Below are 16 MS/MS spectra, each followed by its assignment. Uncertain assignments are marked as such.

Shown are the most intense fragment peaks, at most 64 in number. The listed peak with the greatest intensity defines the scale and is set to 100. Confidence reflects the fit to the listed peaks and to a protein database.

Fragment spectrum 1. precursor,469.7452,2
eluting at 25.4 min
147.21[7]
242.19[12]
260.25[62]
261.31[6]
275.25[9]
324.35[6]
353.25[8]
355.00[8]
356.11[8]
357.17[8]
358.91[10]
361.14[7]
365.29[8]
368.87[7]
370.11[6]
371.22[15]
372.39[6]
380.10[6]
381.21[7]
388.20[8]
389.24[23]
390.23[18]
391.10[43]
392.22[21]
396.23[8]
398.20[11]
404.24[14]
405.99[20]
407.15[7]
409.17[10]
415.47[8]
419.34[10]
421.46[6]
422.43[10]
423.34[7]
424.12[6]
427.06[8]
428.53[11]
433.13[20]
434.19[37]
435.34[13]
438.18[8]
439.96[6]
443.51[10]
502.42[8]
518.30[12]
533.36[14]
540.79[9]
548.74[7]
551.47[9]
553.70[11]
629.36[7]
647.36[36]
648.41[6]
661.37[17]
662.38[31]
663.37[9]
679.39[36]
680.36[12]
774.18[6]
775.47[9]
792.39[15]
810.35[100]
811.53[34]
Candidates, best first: {"KYEEEIK": "99%"}
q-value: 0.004
Stretches of unproven order: none
Marked peaks:
147.21: y1
242.19: y2-H2O
260.25: y2
275.25: b2-NH3
324.35: y5 2+
371.22: y3-H2O
389.24: y3
404.24: b3-NH3
405.99: y6 2+
518.30: y4
629.36: y5-H2O
647.36: y5
648.41: y5 M+1
661.37: b5-H2O
679.39: b5
680.36: b5 M+1
792.39: b6
810.35: y6
811.53: y6 M+1

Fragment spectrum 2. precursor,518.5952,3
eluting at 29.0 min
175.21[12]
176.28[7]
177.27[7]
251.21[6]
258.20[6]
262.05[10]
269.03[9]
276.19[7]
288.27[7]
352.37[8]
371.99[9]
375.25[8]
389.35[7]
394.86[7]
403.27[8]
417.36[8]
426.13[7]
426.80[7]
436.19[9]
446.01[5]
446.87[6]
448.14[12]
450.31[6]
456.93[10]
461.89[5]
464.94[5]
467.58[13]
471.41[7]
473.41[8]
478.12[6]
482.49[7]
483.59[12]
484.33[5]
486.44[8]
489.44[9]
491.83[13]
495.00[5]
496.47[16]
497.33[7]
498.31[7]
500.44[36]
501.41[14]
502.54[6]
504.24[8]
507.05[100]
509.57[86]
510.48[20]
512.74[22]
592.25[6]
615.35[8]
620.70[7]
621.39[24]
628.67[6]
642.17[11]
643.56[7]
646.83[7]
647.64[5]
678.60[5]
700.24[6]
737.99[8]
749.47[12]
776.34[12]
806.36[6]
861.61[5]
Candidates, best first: unidentified

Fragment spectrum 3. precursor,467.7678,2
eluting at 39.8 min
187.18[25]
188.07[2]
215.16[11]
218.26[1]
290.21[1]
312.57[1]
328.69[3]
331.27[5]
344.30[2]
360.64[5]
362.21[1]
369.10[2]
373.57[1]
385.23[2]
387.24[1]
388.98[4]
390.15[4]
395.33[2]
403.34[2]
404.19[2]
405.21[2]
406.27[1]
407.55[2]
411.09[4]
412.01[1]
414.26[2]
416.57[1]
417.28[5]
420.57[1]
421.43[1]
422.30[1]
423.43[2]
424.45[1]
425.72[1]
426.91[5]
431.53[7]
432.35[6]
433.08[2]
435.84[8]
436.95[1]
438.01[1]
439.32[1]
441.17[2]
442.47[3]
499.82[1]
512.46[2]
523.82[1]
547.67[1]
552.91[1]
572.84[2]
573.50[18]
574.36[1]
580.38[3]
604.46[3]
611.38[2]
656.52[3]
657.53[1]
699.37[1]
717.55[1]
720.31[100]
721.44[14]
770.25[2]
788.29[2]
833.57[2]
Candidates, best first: {"TLM(+15.99)LQ(+0.98)IAK": "95%"}
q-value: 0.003
Organism: Mus musculus
Stretches of unproven order: L4-Q5, I6-A7
Marked peaks:
187.18: a2
215.16: b2
331.27: y3
344.30: b3-H2O
417.28: y7 2+
573.50: y5
574.36: y5 M+1
604.46: b5
720.31: y6
721.44: y6 M+1
788.29: b7

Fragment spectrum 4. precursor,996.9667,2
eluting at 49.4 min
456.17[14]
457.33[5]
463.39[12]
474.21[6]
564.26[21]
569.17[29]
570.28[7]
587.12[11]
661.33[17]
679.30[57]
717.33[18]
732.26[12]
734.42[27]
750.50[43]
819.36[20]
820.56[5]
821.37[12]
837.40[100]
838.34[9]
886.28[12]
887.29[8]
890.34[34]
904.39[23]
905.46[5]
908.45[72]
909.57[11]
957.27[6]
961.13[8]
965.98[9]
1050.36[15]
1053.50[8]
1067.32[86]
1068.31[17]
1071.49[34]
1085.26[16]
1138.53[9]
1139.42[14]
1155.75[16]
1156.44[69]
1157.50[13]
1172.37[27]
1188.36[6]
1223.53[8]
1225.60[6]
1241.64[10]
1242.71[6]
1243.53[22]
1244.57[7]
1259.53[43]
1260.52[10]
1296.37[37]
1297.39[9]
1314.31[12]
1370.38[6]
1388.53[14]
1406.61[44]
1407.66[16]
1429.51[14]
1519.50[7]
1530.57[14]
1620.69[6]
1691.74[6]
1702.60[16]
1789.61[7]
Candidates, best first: {"(+57.02)-LMATLFSTYASADTGDSGK": "75%"}
Marked peaks:
456.17: b4-H2O
457.33: b4-H2O M+1
463.39: y5
474.21: b4
564.26: y6
569.17: b5-H2O
661.33: y7-H2O
679.30: y7
717.33: b6-NH3
732.26: y8-H2O
734.42: b6
750.50: y8
819.36: y9-H2O
820.56: y9-H2O M+1
821.37: b7
837.40: y9
838.34: y9 M+1
904.39: b8-H2O
908.45: y10
909.57: y10 M+1
1053.50: y11-H2O
1071.49: y11
1138.53: b10-H2O
1156.44: b10
1157.50: b10 M+1
1172.37: y12
1225.60: b11-H2O
1243.53: b11
1244.57: b11 M+1
1259.53: y13
1260.52: y13 M+1
1388.53: y14-H2O
1406.61: y14
1407.66: y14 M+1
1620.69: y16
1691.74: y17

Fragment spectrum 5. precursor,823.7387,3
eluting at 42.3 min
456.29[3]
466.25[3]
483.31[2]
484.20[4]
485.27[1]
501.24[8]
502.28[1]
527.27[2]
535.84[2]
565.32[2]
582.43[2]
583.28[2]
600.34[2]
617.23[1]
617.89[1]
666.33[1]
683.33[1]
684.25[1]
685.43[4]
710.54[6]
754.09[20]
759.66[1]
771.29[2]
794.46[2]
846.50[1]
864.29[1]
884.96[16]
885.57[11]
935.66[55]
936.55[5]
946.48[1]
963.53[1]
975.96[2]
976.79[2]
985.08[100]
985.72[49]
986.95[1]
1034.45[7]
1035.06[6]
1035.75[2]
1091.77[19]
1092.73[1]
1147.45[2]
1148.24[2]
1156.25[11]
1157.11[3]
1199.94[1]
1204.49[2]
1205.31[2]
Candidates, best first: {"ASENVVTYVSWYQQ(+0.98)KPEQSPK": "45%", "ASENVVTYVSWYQ(+0.98)QKPEQSPK": "45%", "ASENVVTYVSWYQQKPEQ(+0.98)SPK": "10%"}
Localization is not certain.
Organism: Mus musculus
Marked peaks (first sequence):
484.20: b5-NH3
485.27: b5-NH3 M+1
501.24: b5
502.28: b5 M+1
582.43: b6-H2O
685.43: y6
710.54: y11 2+
754.09: y12 2+
884.96: y14 2+
935.66: y15 2+
985.08: y16 2+
1034.45: y17 2+
1091.77: y18 2+
1156.25: y19 2+

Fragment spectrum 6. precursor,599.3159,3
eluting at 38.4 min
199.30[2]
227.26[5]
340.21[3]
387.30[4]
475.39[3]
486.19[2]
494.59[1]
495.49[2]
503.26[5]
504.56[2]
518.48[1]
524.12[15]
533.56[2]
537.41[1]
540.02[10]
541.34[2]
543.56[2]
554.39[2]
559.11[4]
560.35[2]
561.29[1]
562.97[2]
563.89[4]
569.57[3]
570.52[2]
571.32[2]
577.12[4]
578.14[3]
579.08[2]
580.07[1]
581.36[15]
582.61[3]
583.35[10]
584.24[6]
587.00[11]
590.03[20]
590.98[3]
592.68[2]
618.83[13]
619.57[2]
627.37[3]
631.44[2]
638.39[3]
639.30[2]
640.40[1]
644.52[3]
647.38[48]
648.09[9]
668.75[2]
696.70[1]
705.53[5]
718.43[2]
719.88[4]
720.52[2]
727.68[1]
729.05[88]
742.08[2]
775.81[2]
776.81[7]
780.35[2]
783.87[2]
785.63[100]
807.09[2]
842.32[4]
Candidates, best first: {"LLIYGASN(+0.98)RYTGVPDR": "95%"}
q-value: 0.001
Stretches of unproven order: G5-A6, N8-Y10, T11-V13, P14-R16
Marked peaks:
227.26: b2
340.21: b3
387.30: y3
503.26: b4
524.12: y14 3+
540.02: y9 2+
583.35: y10 2+
644.52: y6
647.38: y12 2+
705.53: b13 2+
718.43: b7
729.05: y13 2+
785.63: y14 2+

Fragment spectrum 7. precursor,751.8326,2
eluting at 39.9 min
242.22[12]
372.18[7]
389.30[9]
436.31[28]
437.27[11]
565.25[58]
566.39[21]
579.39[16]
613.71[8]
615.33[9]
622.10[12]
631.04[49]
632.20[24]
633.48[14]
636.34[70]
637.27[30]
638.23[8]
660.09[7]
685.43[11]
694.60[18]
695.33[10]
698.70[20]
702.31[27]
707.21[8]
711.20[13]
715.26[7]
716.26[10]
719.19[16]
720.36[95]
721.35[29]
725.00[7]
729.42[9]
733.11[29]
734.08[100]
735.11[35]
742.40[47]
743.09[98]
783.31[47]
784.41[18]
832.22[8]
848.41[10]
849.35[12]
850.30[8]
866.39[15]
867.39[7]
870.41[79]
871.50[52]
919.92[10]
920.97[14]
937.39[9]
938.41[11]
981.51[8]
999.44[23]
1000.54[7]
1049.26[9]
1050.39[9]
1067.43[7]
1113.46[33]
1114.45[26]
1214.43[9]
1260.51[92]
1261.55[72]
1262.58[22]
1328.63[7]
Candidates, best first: {"IQFN(+0.98)ESFAEM(+15.99)NR": "95%"}
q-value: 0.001
Organism: Mus musculus
Stretches of unproven order: none
Marked peaks:
242.22: b2
372.18: b3-NH3
389.30: b3
436.31: y3
437.27: y3 M+1
565.25: y4
566.39: y4 M+1
615.33: b5-H2O
636.34: y5
637.27: y5 M+1
695.33: y11 2+
702.31: b6-H2O
720.36: b6
721.35: b6 M+1
743.09: prec-H2O 2+
783.31: y6
784.41: y6 M+1
849.35: b7-H2O
850.30: b7-H2O M+1
867.39: b7
870.41: y7
871.50: y7 M+1
938.41: b8
981.51: y8-H2O
999.44: y8
1000.54: y8 M+1
1067.43: b9
1114.45: y9
1214.43: b10
1261.55: y10
1262.58: y10 M+1
1328.63: b11

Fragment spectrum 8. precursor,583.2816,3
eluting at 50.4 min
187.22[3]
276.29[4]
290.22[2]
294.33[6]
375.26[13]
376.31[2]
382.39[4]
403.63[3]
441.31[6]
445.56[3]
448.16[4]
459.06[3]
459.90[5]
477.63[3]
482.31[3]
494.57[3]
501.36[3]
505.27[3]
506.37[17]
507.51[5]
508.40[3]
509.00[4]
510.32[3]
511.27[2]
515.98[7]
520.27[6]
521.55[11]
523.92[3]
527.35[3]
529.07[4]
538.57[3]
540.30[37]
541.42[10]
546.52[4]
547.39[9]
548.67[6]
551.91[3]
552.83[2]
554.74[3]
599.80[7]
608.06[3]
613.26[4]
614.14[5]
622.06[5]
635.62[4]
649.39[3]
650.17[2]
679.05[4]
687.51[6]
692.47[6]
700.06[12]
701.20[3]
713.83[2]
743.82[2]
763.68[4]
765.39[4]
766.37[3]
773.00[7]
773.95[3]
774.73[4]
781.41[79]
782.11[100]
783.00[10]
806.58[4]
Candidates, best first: {"SVYEKM(+57.02)FNWMVTR": "50%", "SVYEK(+57.02)MFNWMVTR": "20%"}
Localization is not certain.
Marked peaks (first sequence):
187.22: b2
276.29: y2
375.26: y3
376.31: y3 M+1
506.37: y4
507.51: y4 M+1
521.55: y11 3+
692.47: y5
700.06: y10 2+
781.41: y11 2+
806.58: y6

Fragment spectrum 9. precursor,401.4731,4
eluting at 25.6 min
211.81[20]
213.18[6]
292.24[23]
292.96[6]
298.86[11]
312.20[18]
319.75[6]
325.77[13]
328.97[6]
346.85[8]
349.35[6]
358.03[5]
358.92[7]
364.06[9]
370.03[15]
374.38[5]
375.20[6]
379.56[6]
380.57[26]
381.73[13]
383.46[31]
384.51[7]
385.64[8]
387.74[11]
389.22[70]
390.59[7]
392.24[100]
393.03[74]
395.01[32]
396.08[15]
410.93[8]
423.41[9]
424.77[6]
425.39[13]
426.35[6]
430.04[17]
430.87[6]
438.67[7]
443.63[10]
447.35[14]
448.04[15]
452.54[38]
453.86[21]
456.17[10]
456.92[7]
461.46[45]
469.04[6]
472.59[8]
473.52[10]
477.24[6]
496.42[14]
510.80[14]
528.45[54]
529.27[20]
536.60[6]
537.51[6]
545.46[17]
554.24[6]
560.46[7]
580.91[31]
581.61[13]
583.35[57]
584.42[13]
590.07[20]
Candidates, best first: {"(+57.02)-KKGSSFQTVSALHR": "60%", "KK(+57.02)GSSFQTVSALHR": "10%", "K(+57.02)KGSSFQTVSALHR": "5%"}
Localization is not certain.
Marked peaks (first sequence):
312.20: y2
392.24: y7 2+
425.39: y3
461.46: b8 2+
496.42: y4
510.80: b9 2+
545.46: b5 or b10-H2O 2+
583.35: y5
584.42: y5 M+1
590.07: b11 2+

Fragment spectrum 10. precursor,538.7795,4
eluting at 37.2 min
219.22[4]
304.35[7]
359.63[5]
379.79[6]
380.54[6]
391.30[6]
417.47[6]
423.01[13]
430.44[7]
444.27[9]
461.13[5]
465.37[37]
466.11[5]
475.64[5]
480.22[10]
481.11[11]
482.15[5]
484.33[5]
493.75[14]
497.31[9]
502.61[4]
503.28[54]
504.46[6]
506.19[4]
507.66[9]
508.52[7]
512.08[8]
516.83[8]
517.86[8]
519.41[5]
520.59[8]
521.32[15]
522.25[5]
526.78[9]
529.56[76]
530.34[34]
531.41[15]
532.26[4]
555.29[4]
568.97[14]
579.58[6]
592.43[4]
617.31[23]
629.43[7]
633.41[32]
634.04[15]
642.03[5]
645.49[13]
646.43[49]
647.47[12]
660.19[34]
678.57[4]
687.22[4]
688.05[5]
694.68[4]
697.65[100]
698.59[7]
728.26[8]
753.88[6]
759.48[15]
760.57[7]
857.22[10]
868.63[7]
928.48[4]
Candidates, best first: {"KKHADSVAELGEQIDNLQ(+0.98)R": "80%", "KKHADSVAELGEQIDN(+0.98)LQR": "15%"}
Localization is not certain.
Marked peaks (first sequence):
304.35: y2
417.47: y3
423.01: b12 3+
444.27: y7 2+
465.37: b4
503.28: b14 3+
568.97: b11 2+
617.31: b17 3+
633.41: b12 2+
646.43: y5
647.47: y5 M+1
660.19: b18 3+
697.65: b13 2+
759.48: y6
760.57: y6 M+1
868.63: b16 2+

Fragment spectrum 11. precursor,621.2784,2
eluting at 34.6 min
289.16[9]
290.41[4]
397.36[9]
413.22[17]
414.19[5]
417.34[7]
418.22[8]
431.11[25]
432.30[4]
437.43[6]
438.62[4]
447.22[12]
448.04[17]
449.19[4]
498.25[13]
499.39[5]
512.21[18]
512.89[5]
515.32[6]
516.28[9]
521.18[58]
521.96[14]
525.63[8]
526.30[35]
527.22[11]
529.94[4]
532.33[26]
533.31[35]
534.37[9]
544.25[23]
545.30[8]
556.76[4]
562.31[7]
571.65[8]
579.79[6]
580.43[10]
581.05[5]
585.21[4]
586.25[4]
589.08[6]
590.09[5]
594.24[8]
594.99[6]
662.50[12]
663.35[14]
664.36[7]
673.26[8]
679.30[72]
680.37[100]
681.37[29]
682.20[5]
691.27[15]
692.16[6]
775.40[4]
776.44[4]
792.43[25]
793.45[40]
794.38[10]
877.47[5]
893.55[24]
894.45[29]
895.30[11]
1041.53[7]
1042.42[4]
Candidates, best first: {"EAFTIM(+15.99)DQ(+0.98)NR": "70%", "EAFTIM(+15.99)DQN(+0.98)R": "25%"}
Localization is not certain.
Marked peaks (first sequence):
289.16: y2
397.36: y6 2+
418.22: y3
431.11: b4-H2O
432.30: b4-H2O M+1
448.04: y7 2+
515.32: y4-H2O
516.28: y4-NH3
521.18: y8 2+
533.31: y4
534.37: y4 M+1
544.25: b5-H2O
545.30: b5-H2O M+1
562.31: b5
663.35: y5-NH3
664.36: y5-NH3 M+1
680.37: y5
681.37: y5 M+1
691.27: b6-H2O
692.16: b6-H2O M+1
775.40: y6-H2O
776.44: y6-NH3
793.45: y6
794.38: y6 M+1
877.47: y7-NH3
894.45: y7
895.30: y7 M+1
1041.53: y8
1042.42: y8 M+1

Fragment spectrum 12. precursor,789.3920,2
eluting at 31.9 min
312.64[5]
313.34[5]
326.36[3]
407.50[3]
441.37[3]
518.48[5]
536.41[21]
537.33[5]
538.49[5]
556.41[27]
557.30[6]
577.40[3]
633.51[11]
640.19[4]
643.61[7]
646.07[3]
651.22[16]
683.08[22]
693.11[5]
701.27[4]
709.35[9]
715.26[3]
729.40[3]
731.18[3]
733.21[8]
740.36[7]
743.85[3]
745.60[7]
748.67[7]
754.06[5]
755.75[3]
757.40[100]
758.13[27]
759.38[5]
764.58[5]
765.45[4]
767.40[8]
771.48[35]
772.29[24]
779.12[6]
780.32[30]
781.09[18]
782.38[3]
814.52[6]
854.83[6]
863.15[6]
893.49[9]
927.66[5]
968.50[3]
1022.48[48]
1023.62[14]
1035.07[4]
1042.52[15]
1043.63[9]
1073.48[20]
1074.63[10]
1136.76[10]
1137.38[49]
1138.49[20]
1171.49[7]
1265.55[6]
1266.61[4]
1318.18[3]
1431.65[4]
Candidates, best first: {"VNVKN(+0.98)EEIDEM(+15.99)IK": "99%"}
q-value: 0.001
Organism: Mus musculus
Stretches of unproven order: V1-N2, M11-I12
Marked peaks:
313.34: b3
441.37: b4
536.41: y4
537.33: y4 M+1
538.49: b5-H2O
556.41: b5
557.30: b5 M+1
633.51: y10 2+
651.22: y5
683.08: y11 2+
764.58: y6
780.32: prec-H2O 2+
814.52: b7
893.49: y7
927.66: b8
1022.48: y8
1023.62: y8 M+1
1042.52: b9
1043.63: b9 M+1
1137.38: y9
1138.49: y9 M+1
1171.49: b10
1265.55: y10
1266.61: y10 M+1
1431.65: b12

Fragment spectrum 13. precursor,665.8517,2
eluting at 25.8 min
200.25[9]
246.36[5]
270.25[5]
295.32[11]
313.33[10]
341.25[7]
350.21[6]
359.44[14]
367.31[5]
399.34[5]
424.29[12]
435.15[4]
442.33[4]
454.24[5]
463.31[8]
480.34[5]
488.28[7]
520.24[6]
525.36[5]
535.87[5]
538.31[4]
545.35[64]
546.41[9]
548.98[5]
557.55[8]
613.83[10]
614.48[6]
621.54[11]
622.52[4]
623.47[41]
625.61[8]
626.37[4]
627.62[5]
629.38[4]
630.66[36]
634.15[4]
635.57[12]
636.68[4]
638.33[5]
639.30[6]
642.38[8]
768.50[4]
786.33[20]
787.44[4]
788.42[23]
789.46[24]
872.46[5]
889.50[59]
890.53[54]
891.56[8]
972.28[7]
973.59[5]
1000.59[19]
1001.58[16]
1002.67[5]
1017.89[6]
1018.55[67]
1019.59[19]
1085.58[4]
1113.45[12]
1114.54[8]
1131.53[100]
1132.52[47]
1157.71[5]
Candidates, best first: {"AKLQTEN(+0.98)GELAR": "85%", "AKLQ(+0.98)TENGELAR": "10%"}
Localization is not certain.
Organism: Mus musculus
Stretches of unproven order: E6-N7, A11-R12
Marked peaks (first sequence):
200.25: b2
246.36: y2
295.32: b3-H2O
313.33: b3
341.25: y3-H2O
359.44: y3
424.29: b4-NH3
488.28: y4
525.36: b5-NH3
545.35: y5
546.41: y5 M+1
557.55: y10-H2O 2+
621.54: y11-H2O 2+
630.66: y11 2+
642.38: y6-H2O
768.50: b7-H2O
786.33: b7
787.44: b7 M+1
789.46: y7
872.46: y8-H2O
890.53: y8
891.56: y8 M+1
1000.59: y9-H2O
1018.55: y9
1019.59: y9 M+1
1085.58: b10
1131.53: y10
1132.52: y10 M+1

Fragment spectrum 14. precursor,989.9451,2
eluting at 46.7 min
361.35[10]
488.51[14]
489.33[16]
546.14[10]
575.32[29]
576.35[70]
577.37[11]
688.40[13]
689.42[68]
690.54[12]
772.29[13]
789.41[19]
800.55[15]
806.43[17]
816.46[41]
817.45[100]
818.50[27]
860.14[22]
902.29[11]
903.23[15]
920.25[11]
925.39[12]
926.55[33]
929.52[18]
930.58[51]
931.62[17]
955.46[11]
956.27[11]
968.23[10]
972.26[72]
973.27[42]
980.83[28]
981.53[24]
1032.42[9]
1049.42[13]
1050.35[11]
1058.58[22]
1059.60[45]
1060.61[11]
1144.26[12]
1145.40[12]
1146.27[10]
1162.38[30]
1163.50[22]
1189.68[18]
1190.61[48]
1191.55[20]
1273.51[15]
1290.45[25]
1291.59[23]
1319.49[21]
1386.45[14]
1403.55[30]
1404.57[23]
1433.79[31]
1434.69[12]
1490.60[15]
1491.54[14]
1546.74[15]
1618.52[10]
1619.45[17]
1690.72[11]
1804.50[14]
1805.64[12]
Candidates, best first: {"MEGDLNEMEIQLSQAN(+0.98)R": "70%", "MEGDLNEMEIQLSQ(+0.98)ANR": "20%"}
Localization is not certain.
Marked peaks (first sequence):
361.35: y3
489.33: y4
546.14: b5
576.35: y5
577.37: y5 M+1
689.42: y6
690.54: y6 M+1
772.29: b7-NH3
789.41: b7
817.45: y7
818.50: y7 M+1
860.14: y15 2+
902.29: b8-H2O
920.25: b8
930.58: y8
931.62: y8 M+1
980.83: prec-H2O 2+
1032.42: b9-NH3
1049.42: b9
1059.60: y9
1060.61: y9 M+1
1145.40: b10-NH3
1146.27: b10-NH3 M+1
1162.38: b10
1163.50: b10 M+1
1190.61: y10
1191.55: y10 M+1
1273.51: b11-NH3
1290.45: b11
1291.59: b11 M+1
1403.55: b12
1404.57: b12 M+1
1433.79: y12
1434.69: y12 M+1
1490.60: b13
1491.54: b13 M+1
1546.74: y13

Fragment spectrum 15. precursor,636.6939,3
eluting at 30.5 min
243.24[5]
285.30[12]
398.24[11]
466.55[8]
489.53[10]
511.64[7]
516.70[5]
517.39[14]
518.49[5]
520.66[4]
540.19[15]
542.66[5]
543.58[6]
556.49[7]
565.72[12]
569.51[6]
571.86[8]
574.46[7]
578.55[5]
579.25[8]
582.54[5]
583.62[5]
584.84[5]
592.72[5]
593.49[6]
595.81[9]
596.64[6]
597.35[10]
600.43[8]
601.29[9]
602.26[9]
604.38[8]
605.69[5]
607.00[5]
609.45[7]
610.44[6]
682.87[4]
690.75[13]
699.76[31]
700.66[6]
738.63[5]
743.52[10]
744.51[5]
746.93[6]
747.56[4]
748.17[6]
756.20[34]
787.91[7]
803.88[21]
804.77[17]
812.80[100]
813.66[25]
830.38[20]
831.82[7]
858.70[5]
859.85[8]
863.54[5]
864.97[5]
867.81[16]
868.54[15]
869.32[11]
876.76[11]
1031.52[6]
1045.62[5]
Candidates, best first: {"(+57.02)-VQLLHSQNTSLINQKK": "85%"}
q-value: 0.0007
Stretches of unproven order: H5-Q7, N13-K16
Marked peaks:
285.30: b2
398.24: b3
489.53: b8 2+
517.39: y4
518.49: y4 M+1
540.19: b9 2+
699.76: y12 2+
743.52: y6
756.20: y13 2+
812.80: y14 2+
863.54: b7
876.76: y15 2+
1045.62: y9

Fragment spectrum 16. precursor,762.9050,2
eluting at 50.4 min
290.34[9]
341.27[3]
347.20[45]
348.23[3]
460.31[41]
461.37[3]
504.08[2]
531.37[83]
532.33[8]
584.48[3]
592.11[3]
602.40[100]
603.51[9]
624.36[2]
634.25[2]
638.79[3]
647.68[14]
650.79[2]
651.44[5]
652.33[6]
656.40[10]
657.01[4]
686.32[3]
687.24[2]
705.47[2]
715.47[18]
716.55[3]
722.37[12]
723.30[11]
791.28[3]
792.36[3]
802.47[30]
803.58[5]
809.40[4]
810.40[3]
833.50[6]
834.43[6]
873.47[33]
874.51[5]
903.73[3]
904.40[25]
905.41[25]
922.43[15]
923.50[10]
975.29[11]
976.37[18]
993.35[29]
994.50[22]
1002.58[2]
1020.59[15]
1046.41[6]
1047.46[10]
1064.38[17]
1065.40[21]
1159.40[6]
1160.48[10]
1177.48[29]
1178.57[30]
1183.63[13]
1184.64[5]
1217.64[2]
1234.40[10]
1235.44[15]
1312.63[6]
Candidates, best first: {"VIQYFASIAAIGDR with an M+1 precursor": "55%", "VIQ(+0.98)YFASIAAIGDR": "35%"}
Deamidation and a 13C precursor both add about 1 Da.
Organism: Mus musculus
Marked peaks (first sequence):
290.34: y2
341.27: b3
347.20: y3
460.31: y4
461.37: y4 M+1
531.37: y5
532.33: y5 M+1
602.40: y6
603.51: y6 M+1
634.25: b5-NH3
651.44: b5
656.40: y12 2+
705.47: b6-NH3
715.47: y7
716.55: y7 M+1
722.37: b6
802.47: y8
803.58: y8 M+1
809.40: b7
873.47: y9
874.51: y9 M+1
922.43: b8
923.50: b8 M+1
1002.58: y10-H2O
1020.59: y10
1183.63: y11
1184.64: y11 M+1
1217.64: b12-NH3

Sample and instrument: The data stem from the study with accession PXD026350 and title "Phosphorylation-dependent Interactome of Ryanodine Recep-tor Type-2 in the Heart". The material is from Mus musculus. The sample: material: heart ventricle lysate; treatment: IgG isotype control antibody. The peptides come from proteins digested with trypsin. Fragmentation: CID; instrument: LTQ Orbitrap Discovery. Fragment m/z values are accurate only to about 0.5.